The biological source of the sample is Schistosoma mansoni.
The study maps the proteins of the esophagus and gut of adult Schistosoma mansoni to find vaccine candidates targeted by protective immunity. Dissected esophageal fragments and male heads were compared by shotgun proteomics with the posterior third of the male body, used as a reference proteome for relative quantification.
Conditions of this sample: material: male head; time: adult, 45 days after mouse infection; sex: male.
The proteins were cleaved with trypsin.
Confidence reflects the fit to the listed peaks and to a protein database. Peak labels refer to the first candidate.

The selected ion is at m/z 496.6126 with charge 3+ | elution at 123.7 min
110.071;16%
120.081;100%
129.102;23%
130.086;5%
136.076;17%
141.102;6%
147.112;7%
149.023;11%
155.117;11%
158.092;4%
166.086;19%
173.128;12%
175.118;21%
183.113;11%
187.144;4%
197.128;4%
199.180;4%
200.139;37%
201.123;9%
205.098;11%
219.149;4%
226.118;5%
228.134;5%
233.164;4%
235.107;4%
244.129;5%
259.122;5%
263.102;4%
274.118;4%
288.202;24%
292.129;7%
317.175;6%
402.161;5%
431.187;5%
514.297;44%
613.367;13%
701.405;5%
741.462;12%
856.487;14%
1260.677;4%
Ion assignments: 175.12 -> y1 +R; 288.20 -> y2 +L; 514.30 -> y4 +PE; 613.37 -> y5 +V; 741.46 -> y6 +K; 856.49 -> y7 +D; 228.13 -> b2 +NI; 158.09 -> y1-NH3; 200.14 -> a2; 173.13 -> SL-CO internal; 183.11 -> SL-H2O internal; 197.13 -> VP internal; 201.12 -> SL internal; 205.10 -> FG internal; 244.13 -> DK internal; 274.12 -> FGS-H2O internal; 292.13 -> FGS internal; 120.08 -> Imm-F
Suggested sequence: NIFGSLDKVPELR
How sure: 99%
Alternative assignments: none
Precursor mass error: +1.1 ppm
Intensity explained: 66%
Bonds covered: 7 of 12
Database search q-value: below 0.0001
Protein's organism: Schistosoma mansoni
Measured neutral mass: 1486.816 Da